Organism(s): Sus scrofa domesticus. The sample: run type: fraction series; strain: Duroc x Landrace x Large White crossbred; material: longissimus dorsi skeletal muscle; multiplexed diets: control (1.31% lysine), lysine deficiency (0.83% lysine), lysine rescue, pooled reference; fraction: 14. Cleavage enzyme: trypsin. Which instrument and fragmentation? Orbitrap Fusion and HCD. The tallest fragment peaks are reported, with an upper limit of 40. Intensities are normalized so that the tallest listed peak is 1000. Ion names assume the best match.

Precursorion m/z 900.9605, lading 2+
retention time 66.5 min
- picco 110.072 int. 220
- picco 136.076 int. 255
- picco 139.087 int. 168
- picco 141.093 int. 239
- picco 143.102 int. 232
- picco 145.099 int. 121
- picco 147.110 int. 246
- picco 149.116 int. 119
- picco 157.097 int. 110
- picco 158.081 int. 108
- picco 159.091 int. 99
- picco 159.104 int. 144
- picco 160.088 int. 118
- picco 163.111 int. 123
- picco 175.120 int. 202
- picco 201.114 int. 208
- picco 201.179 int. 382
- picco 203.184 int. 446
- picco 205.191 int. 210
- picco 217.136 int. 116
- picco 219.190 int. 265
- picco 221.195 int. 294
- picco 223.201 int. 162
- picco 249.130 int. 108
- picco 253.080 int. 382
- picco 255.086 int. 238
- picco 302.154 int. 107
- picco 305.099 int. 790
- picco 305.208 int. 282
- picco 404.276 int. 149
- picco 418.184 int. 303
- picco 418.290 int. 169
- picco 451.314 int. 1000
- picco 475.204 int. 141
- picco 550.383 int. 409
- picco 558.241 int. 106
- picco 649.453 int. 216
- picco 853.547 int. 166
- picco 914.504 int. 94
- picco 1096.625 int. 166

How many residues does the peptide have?
The peptide has 14 residues.

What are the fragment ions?
int MLG 302.154, b2 305.099, b3 418.184, y1 451.314, b4 475.204, y2 550.383, b5-H2O 558.241, y3 649.453, y5 853.547, y8 1096.625

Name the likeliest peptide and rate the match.
1. (ac)-MMLGTEGGEGFVVK(itraq8), 0.99